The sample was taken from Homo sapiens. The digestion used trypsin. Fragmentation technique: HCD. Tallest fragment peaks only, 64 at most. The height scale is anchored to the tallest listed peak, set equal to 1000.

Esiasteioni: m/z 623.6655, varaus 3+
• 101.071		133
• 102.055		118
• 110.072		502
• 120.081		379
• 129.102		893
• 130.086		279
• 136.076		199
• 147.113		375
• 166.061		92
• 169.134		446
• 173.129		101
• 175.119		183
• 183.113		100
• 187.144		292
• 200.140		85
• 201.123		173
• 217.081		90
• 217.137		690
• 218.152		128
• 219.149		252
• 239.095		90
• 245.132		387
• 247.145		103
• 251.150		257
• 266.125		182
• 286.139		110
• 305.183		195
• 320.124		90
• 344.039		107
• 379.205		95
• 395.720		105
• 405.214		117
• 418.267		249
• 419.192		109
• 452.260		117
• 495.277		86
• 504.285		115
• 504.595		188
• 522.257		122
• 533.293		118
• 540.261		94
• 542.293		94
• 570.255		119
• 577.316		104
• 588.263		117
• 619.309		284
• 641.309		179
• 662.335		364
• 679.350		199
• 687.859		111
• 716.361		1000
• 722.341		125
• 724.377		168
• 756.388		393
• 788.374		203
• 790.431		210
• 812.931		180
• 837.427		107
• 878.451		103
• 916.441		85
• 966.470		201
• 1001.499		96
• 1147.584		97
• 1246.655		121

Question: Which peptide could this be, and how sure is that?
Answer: IMIHQVDELKEDISAK
Confidence: 0.99

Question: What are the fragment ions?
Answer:
  147.113 y1
  218.152 y2
  305.183 y3
  418.267 y4
  533.293 y5
  662.335 y6
  790.431 y7
  395.720 y7^2
  452.260 y8^2
  1147.584 y10
  1246.655 y11
  687.859 y12^2
  756.388 y13^2
  504.595 y13^3
  812.931 y14^2
  542.293 y14^3
  878.451 y15^2
  245.132 b2
  495.277 b4
  837.427 b7
  966.470 b8
  129.102 y1-H2O
  130.086 y1-NH3
  200.140 y2-H2O
  201.123 y2-NH3
  679.350 y12-NH3^2
  217.137 a2
  251.150 internal IH
  266.125 internal HQ
  101.071 Imm-Q
  102.055 Imm-E
  110.072 Imm-H